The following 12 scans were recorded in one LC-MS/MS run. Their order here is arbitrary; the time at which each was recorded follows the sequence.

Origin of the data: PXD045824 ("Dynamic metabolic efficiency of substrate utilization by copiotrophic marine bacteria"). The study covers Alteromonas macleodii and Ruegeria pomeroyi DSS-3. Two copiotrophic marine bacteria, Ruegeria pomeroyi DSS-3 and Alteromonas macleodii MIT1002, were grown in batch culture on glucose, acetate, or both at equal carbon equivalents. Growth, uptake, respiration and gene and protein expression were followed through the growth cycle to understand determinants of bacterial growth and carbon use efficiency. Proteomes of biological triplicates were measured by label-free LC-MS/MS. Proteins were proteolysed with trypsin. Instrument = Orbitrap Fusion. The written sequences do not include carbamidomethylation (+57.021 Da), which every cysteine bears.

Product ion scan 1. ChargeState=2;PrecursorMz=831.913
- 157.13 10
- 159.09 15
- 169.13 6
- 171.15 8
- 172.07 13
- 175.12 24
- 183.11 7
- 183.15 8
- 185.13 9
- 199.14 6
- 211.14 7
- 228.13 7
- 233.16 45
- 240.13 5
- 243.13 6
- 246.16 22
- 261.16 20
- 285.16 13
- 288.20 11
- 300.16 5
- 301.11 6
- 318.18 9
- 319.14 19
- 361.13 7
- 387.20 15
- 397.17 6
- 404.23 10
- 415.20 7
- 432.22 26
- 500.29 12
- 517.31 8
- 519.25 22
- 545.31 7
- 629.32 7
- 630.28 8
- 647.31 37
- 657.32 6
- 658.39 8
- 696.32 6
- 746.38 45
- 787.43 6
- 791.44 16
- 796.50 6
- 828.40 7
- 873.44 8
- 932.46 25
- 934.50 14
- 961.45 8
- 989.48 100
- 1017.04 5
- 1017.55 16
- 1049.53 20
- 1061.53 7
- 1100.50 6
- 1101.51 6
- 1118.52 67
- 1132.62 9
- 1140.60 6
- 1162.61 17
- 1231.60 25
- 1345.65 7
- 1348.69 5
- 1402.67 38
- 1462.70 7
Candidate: LFGNLEGWVQSGEAR [0.99]
Peak assignments: 175.12 [y1+ +R], 246.16 [y2+ +A], 519.25 [y5+ +SGE], 647.31 [y6+ +Q], 746.38 [y7+ +V], 932.46 [y8+ +W], 989.48 [y9+ +G], 1118.52 [y10+ +E], 1345.65 [y12+ +NL], 1402.67 [y13+ +G], 261.16 [b2+ +LF], 318.18 [b3+ +G], 432.22 [b4+ +N], 545.31 [b5+ +L], 1231.60 [b11+], 630.28 [y6-NH3+], 1100.50 [y10-H2O+], 415.20 [b4-NH3+], 657.32 [b6-NH3+], 233.16 [a2+], 404.23 [a4+], 517.31 [a5+], 172.07 [internal GN], 228.13 [internal NL], 243.13 [internal LE], 285.16 [internal GNL], 300.16 [internal LEG], 319.14 [internal FGN], 159.09 [immonium W], 1101.51 [y10-H2O+ M+1]
RT (min): 112.2

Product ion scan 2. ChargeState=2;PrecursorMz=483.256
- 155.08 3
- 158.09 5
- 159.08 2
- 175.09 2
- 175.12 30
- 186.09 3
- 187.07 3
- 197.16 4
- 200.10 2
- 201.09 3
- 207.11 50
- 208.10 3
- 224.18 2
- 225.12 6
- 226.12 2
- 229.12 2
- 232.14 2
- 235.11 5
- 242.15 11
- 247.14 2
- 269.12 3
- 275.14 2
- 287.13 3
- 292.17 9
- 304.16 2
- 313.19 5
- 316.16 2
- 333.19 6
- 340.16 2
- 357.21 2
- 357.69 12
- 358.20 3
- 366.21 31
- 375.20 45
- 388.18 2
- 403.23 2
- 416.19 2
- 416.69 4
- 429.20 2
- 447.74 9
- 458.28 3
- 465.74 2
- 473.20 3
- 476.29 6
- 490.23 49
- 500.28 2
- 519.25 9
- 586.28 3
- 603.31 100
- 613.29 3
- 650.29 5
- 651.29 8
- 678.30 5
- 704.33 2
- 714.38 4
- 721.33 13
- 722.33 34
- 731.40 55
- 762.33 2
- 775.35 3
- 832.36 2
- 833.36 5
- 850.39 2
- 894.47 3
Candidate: AYKLDAER [0.99]
Peak assignments: 175.12 [y1+ +R], 304.16 [y2+ +E], 375.20 [y3+ +A], 490.23 [y4+ +D], 603.31 [y5+ +L], 731.40 [y6+ +K], 366.21 [y6++], 894.47 [y7+ +Y], 447.74 [y7++], 235.11 [b2+ +AY], 476.29 [b4+ +KL], 158.09 [y1-NH3+], 287.13 [y2-NH3+], 473.20 [y4-NH3+], 586.28 [y5-NH3+], 714.38 [y6-NH3+], 357.69 [y6-NH3++], 458.28 [b4-H2O+], 207.11 [a2+], 159.08 [internal DA-CO], 187.07 [internal DA], 201.09 [internal AE], 229.12 [internal LD], 292.17 [internal YK], 357.21 [internal KLD], 429.20 [internal LDAE]
Looks chimeric with: LQAMGETGR (2+, m/z 481.74): 232.14 [y2+], 242.15 [b2+], 313.19 [b3+], 333.19 [y3+], 519.25 [y5+], 650.29 [y6+], 721.33 [y7+]
RT (min): 39.7

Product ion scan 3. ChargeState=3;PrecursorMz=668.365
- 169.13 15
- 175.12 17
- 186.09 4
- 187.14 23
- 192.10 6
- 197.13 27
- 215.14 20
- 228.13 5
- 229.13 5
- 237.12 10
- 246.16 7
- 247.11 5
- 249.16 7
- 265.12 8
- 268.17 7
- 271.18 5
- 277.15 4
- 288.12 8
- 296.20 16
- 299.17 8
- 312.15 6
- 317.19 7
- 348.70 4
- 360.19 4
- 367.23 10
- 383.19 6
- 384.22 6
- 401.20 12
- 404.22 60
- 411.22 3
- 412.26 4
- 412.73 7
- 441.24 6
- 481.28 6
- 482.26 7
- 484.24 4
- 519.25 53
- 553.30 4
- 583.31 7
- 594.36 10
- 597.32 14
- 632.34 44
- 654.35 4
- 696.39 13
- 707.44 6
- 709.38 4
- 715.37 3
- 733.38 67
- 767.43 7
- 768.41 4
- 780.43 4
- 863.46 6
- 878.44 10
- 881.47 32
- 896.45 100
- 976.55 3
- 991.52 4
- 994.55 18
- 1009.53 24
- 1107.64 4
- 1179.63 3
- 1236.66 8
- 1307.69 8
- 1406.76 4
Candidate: ITADPVVAGGLIYTLDSAAR [0.99]
Peak assignments: 175.12 [y1+ +R], 246.16 [y2+ +A], 317.19 [y3+ +A], 404.22 [y4+ +S], 519.25 [y5+ +D], 632.34 [y6+ +L], 733.38 [y7+ +T], 896.45 [y8+ +Y], 1009.53 [y9+ +I], 1179.63 [y11+ +GL], 1236.66 [y12+ +G], 1307.69 [y13+ +A], 654.35 [y13++], 1406.76 [y14+ +V], 215.14 [b2+ +IT], 401.20 [b4+ +AD], 597.32 [b6+ +PV], 696.39 [b7+ +V], 767.43 [b8+ +A], 881.47 [b10+ +GG], 994.55 [b11+ +L], 1107.64 [b12+ +I], 229.13 [y2-NH3+], 715.37 [y7-H2O+], 878.44 [y8-H2O+], 991.52 [y9-H2O+], 553.30 [y10-NH3++], 197.13 [b2-H2O+], 268.17 [b3-H2O+], 383.19 [b4-H2O+], 863.46 [b10-H2O+], 976.55 [b11-H2O+], 187.14 [a2+], 186.09 [internal AGG], 228.13 [internal VAG], 237.12 [internal YT-CO], 247.11 [internal YT-H2O], 249.16 [internal IY-CO], 265.12 [internal YT], 277.15 [internal IY], 288.12 [internal TAD], 296.20 [internal PVV], 299.17 [internal AGGL], 312.15 [internal DPV], 367.23 [internal PVVA], 411.22 [internal DPVV], 481.28 [internal PVVAGG]
RT (min): 124.1

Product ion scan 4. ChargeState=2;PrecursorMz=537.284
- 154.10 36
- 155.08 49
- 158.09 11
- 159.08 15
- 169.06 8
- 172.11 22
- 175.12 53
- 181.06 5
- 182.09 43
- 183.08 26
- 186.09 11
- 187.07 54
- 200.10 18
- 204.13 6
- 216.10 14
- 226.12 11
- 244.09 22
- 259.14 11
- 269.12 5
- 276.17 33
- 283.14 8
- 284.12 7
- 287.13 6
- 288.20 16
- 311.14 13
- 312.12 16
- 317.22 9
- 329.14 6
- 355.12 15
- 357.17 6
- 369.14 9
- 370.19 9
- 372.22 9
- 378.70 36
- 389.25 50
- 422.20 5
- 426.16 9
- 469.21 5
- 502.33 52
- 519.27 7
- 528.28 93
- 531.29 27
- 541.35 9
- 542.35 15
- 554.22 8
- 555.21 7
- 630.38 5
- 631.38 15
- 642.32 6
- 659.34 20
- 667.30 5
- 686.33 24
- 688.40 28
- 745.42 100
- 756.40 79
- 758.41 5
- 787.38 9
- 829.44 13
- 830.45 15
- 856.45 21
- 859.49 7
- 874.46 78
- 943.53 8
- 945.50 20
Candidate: QAEGGEILTR [0.99]
Peak assignments: 175.12 [y1+ +R], 276.17 [y2+ +T], 389.25 [y3+ +L], 502.33 [y4+ +I], 631.38 [y5+ +E], 688.40 [y6+ +G], 745.42 [y7+ +G], 874.46 [y8+ +E], 945.50 [y9+ +A], 200.10 [b2+ +QA], 329.14 [b3+ +E], 158.09 [y1-NH3+], 259.14 [y2-NH3+], 372.22 [y3-NH3+], 856.45 [y8-H2O+], 182.09 [b2-H2O+], 183.08 [b2-NH3+], 311.14 [b3-H2O+], 312.12 [b3-NH3+], 369.14 [b4-NH3+], 426.16 [b5-NH3+], 554.22 [b6-H2O+], 555.21 [b6-NH3+], 667.30 [b7-H2O+], 172.11 [a2+], 528.28 [prec-H2O++], 159.08 [internal EG-CO], 169.06 [internal EG-H2O], 187.07 [internal EG], 244.09 [internal EGG], 357.17 [internal GGEI]
RT (min): 48.5

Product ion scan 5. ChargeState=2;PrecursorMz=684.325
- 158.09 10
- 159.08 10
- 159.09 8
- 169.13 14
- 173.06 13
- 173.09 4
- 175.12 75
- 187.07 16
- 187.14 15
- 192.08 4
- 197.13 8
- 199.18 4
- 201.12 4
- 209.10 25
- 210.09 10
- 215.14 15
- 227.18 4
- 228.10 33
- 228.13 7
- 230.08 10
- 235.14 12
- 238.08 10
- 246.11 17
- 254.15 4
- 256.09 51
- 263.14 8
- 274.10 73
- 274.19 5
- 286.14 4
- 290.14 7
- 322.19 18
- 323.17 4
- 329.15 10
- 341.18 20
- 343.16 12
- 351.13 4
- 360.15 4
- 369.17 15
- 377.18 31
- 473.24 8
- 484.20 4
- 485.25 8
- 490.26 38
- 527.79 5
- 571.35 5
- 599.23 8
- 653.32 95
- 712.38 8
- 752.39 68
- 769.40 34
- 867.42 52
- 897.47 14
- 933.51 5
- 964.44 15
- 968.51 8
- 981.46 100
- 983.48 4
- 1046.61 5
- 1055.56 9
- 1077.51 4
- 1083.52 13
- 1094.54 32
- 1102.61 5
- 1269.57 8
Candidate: DGTLNDVYLSDR [0.99]
Peak assignments: 175.12 [y1+ +R], 290.14 [y2+ +D], 377.18 [y3+ +S], 490.26 [y4+ +L], 653.32 [y5+ +Y], 752.39 [y6+ +V], 867.42 [y7+ +D], 981.46 [y8+ +N], 1094.54 [y9+ +L], 173.06 [b2+ +DG], 274.10 [b3+ +T], 158.09 [y1-NH3+], 360.15 [y3-NH3+], 473.24 [y4-NH3+], 1077.51 [y9-NH3+], 256.09 [b3-H2O+], 369.17 [b4-H2O+], 484.20 [b5-NH3+], 599.23 [b6-NH3+], 246.11 [a3+], 159.08 [internal GT], 187.14 [internal TL-CO], 197.13 [internal TL-H2O], 201.12 [internal LS], 215.14 [internal TL], 228.13 [internal LN], 230.08 [internal ND], 235.14 [internal VY-CO], 263.14 [internal VY], 329.15 [internal NDV], 343.16 [internal LND]
Looks chimeric with: VGEDAQGNIFYR (2+, m/z 684.83): 286.14 [b3+], 485.25 [y3+], 712.38 [y5+], 769.40 [y6+], 1083.52 [y9+]
RT (min): 76.6

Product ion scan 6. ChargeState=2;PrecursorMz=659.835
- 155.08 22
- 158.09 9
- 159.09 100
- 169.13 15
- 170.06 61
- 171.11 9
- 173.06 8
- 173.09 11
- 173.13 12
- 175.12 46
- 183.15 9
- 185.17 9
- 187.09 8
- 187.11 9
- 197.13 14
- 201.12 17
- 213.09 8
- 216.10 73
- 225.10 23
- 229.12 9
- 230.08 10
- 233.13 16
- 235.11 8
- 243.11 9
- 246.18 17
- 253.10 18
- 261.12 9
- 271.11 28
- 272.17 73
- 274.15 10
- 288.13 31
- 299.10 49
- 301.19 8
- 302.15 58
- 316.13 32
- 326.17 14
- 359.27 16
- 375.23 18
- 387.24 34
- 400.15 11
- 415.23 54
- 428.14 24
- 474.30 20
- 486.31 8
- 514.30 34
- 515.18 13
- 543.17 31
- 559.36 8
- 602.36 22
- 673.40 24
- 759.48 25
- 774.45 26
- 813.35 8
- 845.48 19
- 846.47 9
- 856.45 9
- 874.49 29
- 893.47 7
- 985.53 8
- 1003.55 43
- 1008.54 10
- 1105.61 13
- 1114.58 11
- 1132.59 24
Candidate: WEEDVPGFIVK [0.99]
Peak assignments: 246.18 [y2+ +VK], 359.27 [y3+ +I], 759.48 [y7+], 874.49 [y8+ +D], 1003.55 [y9+ +E], 1132.59 [y10+ +E], 316.13 [b2+ +WE], 813.35 [b7+], 985.53 [y9-H2O+], 1114.58 [y10-H2O+], 288.13 [a2+], 302.15 [internal PGF], 415.23 [internal PGFI], 514.30 [internal PGFIV], 159.09 [immonium W]
RT (min): 101.3

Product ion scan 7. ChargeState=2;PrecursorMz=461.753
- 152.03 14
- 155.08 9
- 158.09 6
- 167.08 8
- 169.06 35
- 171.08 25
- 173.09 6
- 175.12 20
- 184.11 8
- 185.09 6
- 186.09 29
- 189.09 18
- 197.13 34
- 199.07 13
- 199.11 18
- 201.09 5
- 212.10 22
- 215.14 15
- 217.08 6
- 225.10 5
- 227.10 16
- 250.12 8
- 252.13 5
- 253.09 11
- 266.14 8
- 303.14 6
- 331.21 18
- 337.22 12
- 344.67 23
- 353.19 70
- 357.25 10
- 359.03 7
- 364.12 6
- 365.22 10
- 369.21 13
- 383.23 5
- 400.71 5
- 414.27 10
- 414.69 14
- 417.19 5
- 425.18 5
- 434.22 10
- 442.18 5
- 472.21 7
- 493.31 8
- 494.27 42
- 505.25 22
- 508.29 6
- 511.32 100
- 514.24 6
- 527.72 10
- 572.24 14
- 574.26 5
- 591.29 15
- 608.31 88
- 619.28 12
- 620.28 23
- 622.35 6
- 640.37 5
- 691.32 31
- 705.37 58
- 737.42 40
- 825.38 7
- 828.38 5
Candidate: GQPEPGPLK [0.99]
Peak assignments: 357.25 [y3+ +PLK], 414.27 [y4+ +G], 511.32 [y5+ +P], 640.37 [y6+ +E], 737.42 [y7+ +P], 369.21 [y7++], 186.09 [b2+ +GQ], 622.35 [y6-H2O+], 169.06 [b2-NH3+], 158.09 [a2+], 252.13 [internal PGP], 365.22 [internal PGPL]
RT (min): 40.8

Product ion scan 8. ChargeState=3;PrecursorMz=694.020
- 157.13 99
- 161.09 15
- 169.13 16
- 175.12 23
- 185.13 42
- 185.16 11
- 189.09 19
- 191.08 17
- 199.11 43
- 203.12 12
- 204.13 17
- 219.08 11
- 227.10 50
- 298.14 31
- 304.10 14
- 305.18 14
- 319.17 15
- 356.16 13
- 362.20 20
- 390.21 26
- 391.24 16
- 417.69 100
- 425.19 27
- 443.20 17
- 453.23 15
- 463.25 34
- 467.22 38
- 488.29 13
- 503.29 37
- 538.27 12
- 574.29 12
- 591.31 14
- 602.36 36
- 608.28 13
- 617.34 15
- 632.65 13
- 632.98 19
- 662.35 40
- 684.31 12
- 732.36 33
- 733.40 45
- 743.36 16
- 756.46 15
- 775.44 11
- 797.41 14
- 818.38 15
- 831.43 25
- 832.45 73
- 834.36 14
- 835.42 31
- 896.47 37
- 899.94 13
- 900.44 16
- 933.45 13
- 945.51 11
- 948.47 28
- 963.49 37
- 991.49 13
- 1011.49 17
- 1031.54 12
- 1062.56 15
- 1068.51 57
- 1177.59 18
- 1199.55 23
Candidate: AIPEALNGHDVMGLAQTGTGK [0.99]
Peak assignments: 204.13 [y2+ +GK], 305.18 [y3+ +T], 362.20 [y4+ +G], 463.25 [y5+ +T], 591.31 [y6+ +Q], 662.35 [y7+ +A], 775.44 [y8+ +L], 832.45 [y9+ +G], 963.49 [y10+ +M], 1062.56 [y11+ +V], 1177.59 [y12+ +D], 743.36 [y15++ +NGH], 835.42 [y17++ +AL], 899.94 [y18++ +E], 948.47 [y19++ +P], 632.65 [y19+++], 185.13 [b2+ +AI], 574.29 [y6-NH3+], 157.13 [a2+], 298.14 [internal PEA], 632.98 [y19+++ M+1], 900.44 [y18++ M+1]
RT (min): 89.4

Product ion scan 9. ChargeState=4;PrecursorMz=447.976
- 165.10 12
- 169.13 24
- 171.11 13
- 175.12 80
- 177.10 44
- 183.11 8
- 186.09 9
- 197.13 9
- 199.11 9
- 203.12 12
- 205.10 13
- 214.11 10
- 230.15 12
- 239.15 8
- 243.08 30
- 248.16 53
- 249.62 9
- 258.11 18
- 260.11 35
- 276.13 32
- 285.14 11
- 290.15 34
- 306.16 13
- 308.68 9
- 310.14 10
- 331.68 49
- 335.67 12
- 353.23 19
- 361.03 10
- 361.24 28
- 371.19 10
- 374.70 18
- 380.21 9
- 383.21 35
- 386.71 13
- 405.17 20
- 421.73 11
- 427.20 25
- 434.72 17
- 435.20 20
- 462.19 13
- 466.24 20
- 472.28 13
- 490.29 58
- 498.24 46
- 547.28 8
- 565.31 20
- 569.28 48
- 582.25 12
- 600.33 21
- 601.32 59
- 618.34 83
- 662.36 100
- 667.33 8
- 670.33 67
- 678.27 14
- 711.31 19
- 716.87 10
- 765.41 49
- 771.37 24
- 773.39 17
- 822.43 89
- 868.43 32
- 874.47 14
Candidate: MQPVRPPDPTTAAHDR [0.99]
Peak assignments: 175.12 [y1+ +R], 290.15 [y2+ +D], 427.20 [y3+ +H], 214.11 [y3++], 498.24 [y4+ +A], 249.62 [y4++], 569.28 [y5+ +A], 670.33 [y6+ +T], 335.67 [y6++], 771.37 [y7+ +T], 868.43 [y8+ +P], 434.72 [y8++], 667.33 [y12++], 716.87 [y13++ +V], 260.11 [b2+ +MQ], 276.13 [y5-H2O++], 243.08 [b2-NH3+], 310.14 [internal PPD], 353.23 [internal PVR], 371.19 [internal PTTA], 466.24 [internal RPPD], 662.36 [internal PVRPPD]
Looks chimeric with: AGFQEITK (2+, m/z 447.24): 248.16 [y2+], 361.24 [y3+], 490.29 [y4+], 618.34 [y5+], 765.41 [y6+], 822.43 [y7+]
RT (min): 53.5

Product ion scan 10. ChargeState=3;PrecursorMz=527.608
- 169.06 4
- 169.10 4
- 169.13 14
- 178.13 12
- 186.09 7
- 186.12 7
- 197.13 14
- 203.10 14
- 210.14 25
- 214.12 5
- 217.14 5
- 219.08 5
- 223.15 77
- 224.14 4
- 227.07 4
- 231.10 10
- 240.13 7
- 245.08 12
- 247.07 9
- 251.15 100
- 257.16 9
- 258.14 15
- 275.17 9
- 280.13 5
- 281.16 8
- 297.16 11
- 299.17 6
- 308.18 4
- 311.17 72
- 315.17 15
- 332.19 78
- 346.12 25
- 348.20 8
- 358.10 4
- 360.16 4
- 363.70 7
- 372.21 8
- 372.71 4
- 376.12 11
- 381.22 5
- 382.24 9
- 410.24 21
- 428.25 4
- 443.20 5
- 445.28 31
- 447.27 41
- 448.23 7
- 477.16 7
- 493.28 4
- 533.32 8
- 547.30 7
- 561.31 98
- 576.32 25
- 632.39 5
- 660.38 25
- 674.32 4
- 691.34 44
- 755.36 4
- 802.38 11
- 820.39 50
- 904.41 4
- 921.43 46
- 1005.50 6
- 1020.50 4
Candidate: HIPVNVTEDMIGQK [0.99]
Peak assignments: 275.17 [y2+ +QK], 332.19 [y3+ +G], 445.28 [y4+ +I], 576.32 [y5+ +M], 691.34 [y6+ +D], 820.39 [y7+ +E], 921.43 [y8+ +T], 1020.50 [y9+ +V], 251.15 [b2+ +HI], 348.20 [b3+ +P], 447.27 [b4+ +V], 224.14 [b4++], 561.31 [b5+ +N], 281.16 [b5++], 660.38 [b6+ +V], 381.22 [b7++ +T], 1005.50 [b9+ +ED], 257.16 [y2-H2O+], 258.14 [y2-NH3+], 315.17 [y3-NH3+], 428.25 [y4-NH3+], 674.32 [y6-NH3+], 802.38 [y7-H2O+], 904.41 [y8-NH3+], 372.21 [b7-H2O++], 223.15 [a2+], 533.32 [a5+], 632.39 [a6+], 169.13 [internal PV-CO], 186.09 [internal GQ], 186.12 [internal VN-CO], 197.13 [internal PV], 203.10 [internal TE-CO], 214.12 [internal VN], 219.08 [internal DM-CO], 227.07 [internal ED-H2O], 231.10 [internal TE], 245.08 [internal ED], 247.07 [internal DM], 299.17 [internal IGQ], 311.17 [internal PVN], 346.12 [internal TED], 358.10 [internal EDM-H2O], 360.16 [internal DMI], 376.12 [internal EDM], 410.24 [internal PVNV], 477.16 [internal TEDM]
RT (min): 75.5

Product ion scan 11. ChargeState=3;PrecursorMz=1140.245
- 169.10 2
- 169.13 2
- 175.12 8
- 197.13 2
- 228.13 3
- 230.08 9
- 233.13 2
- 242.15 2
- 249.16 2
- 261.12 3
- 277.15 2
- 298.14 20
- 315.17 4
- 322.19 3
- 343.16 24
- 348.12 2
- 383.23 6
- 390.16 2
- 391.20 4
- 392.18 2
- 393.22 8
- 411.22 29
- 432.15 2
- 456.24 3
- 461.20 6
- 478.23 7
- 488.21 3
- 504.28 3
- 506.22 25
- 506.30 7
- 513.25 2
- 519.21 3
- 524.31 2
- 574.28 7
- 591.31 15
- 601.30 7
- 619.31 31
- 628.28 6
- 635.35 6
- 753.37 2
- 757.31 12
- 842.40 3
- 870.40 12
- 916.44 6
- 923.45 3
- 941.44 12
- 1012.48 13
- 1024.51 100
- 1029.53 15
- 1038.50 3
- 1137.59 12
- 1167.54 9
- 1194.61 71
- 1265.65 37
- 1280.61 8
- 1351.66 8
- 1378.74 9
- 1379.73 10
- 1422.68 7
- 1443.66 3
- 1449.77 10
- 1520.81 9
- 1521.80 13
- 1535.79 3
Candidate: DGGLYLPAEIPVMGQDEIAALAGLPYEEIAFR [0.99]
Peak assignments: 175.12 [y1+ +R], 322.19 [y2+ +F], 393.22 [y3+ +A], 635.35 [y5+ +EI], 1024.51 [y8+ +PYE], 1137.59 [y9+ +L], 1194.61 [y10+ +G], 1265.65 [y11+ +A], 1378.74 [y12+ +L], 1449.77 [y13+ +A], 1520.81 [y14+ +A], 230.08 [b3+ +DGG], 343.16 [b4+ +L], 506.22 [b5+ +Y], 619.31 [b6+ +L], 916.44 [b9+ +PAE], 1029.53 [b10+ +I], 488.21 [b5-H2O+], 601.30 [b6-H2O+], 315.17 [a4+], 478.23 [a5+], 591.31 [a6+], 169.10 [internal PA], 169.13 [internal PV-CO], 197.13 [internal PV], 228.13 [internal GGL], 233.13 [internal PY-CO], 242.15 [internal LAG], 249.16 [internal LY-CO], 261.12 [internal PY], 277.15 [internal LY], 298.14 [internal PAE], 390.16 [internal PYE], 391.20 [internal GGLY], 411.22 [internal LPAE], 432.15 [internal MGQD], 519.21 [internal PYEE], 628.28 [internal PVMGQD], 1379.73 [y12+ M+1]
RT (min): 149.9

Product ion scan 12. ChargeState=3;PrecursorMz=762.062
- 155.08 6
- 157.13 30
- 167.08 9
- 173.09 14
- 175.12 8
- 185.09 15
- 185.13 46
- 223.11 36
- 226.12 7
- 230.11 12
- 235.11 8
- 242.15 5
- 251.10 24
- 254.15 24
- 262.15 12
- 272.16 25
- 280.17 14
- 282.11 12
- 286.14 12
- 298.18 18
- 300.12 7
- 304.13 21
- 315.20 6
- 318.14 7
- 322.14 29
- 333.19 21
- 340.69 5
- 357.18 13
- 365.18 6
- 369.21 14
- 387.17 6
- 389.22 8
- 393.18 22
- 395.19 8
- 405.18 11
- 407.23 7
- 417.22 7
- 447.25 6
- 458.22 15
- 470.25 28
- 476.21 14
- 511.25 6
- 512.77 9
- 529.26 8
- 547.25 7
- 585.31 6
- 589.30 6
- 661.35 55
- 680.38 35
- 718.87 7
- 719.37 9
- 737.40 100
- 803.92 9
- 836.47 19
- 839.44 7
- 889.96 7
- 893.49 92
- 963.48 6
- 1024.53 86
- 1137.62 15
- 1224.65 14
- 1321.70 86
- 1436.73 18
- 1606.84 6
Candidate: IASYATAGLDPSIMGVGPIHASR [0.99]
Peak assignments: 175.12 [y1+ +R], 262.15 [y2+ +S], 333.19 [y3+ +A], 470.25 [y4+ +H], 680.38 [y6+ +PI], 340.69 [y6++], 737.40 [y7+ +G], 369.21 [y7++], 836.47 [y8+ +V], 893.49 [y9+ +G], 447.25 [y9++], 1024.53 [y10+ +M], 512.77 [y10++], 1137.62 [y11+ +I], 1224.65 [y12+ +S], 1321.70 [y13+ +P], 661.35 [y13++], 1436.73 [y14+ +D], 718.87 [y14++], 1606.84 [y16+ +GL], 803.92 [y16++], 839.44 [y17++ +A], 889.96 [y18++ +T], 185.13 [b2+ +IA], 272.16 [b3+ +S], 963.48 [b10+], 254.15 [b3-H2O+], 417.22 [b4-H2O+], 589.30 [b6-H2O+], 157.13 [a2+], 155.08 [internal GP], 167.08 [internal PS-H2O], 173.09 [internal AT], 185.09 [internal PS], 223.11 [internal SY-CO], 230.11 [internal TAG], 235.11 [internal YA], 242.15 [internal AGL], 251.10 [internal SY], 280.17 [internal PSI-H2O], 282.11 [internal DPS-H2O], 286.14 [internal GLD], 298.18 [internal PSI], 300.12 [internal DPS], 304.13 [internal ASY-H2O], 322.14 [internal ASY], 357.18 [internal AGLD], 393.18 [internal ASYA], 585.31 [internal PSIMGV], 719.37 [y14++ M+1]
RT (min): 102.3